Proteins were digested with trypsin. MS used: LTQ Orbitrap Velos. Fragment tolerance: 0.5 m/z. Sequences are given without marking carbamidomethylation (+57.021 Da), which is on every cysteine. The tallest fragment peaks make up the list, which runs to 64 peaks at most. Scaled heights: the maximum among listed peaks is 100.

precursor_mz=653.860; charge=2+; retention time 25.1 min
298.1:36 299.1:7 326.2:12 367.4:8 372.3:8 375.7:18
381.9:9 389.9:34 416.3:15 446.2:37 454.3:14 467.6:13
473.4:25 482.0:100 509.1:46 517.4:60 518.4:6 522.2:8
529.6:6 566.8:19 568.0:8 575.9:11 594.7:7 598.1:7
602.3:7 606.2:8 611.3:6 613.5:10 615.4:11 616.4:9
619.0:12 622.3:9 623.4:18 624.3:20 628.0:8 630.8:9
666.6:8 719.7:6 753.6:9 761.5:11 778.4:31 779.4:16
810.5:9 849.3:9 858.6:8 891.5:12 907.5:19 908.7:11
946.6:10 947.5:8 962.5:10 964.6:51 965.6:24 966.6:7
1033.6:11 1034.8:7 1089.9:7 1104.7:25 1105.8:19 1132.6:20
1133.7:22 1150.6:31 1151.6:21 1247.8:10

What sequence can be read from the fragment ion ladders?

Given a precursor m/z of 653.860 and a charge of 2+, the neutral mass equals 1305.705 Da.

Beginning at water plus a proton (19.018), read the y ions from the C-terminus:
y(n) 416.3: +397.3 = an open gap
y(n) 529.6: +113.3 = L/I
y(n) 753.6: +224.0 = a gap (could be H + S, in either order)
y(n) 810.5: +56.9 = G
y(n) 907.5: +97.0 = P
y(n) 964.6: +57.1 = G
y(n) 1150.6: +186.0 = W
What is left from the last y ion to MH+: 156.1 = R

For the b series, read from the N-terminus and start from a proton (1.007):
b(n) 778.4: +777.4 = an open gap
b(n) 891.5: +113.1 = L/I
b(n) 962.5: +71.0 = A
b(n) 1033.6: +71.1 = A
b(n) 1132.6: +99.0 = V
From the end of the b ladder to the whole peptide (MH+, less water): 156.1 = R

Combined: RWGPG<gap 224.0>LAAVR. These steps give only the mass of each gap. L is written for L/I.

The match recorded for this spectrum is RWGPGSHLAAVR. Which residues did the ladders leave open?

SH accounts for the 224.0 gap (calc. 224.091).
Whole peptide: calculated 1305.705 Da, measured 1305.705.

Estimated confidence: 99%
Peaks accounted for: b2-NH3+ at 326.2; a3+ at 372.3; b7++ at 389.9; y4+ at 416.3; b8++ at 446.2; y9++ at 454.3; b9++ at 482.0; b10++ at 517.4; y5+ at 529.6; b11++ or y11-H2O++ at 566.8; y11++ at 575.9; b6-NH3+ at 624.3; y7+ at 753.6; b7+ at 778.4; b7+ 13C at 779.4; y8+ at 810.5; b8+ at 891.5; y9+ at 907.5; b9+ at 962.5; y10+ at 964.6; y10+ 13C at 965.6; b10+ at 1033.6; b10+ 13C at 1034.8; b11+ at 1132.6; y11+ at 1150.6; y11+ 13C at 1151.6